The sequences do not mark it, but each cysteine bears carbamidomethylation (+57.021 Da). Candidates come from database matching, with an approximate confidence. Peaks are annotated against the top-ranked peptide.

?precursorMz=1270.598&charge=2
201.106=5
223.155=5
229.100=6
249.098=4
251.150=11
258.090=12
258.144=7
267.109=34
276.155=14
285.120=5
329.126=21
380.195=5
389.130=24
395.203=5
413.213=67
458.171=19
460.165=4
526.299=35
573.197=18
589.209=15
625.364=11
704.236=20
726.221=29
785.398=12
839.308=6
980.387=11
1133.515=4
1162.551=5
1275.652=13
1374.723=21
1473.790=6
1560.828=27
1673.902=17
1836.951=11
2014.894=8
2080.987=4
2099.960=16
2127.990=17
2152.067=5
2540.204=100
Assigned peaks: no assignments
Top hit: no peptide assigned

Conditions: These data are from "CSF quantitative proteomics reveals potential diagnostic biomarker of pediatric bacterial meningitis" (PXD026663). The biological material was derived from Homo sapiens. The proteins underwent trypsin digestion. Analysis was carried out on Q Exactive. Processing: isotope clusters collapsed and converted to charge 1; other peaks left as measured.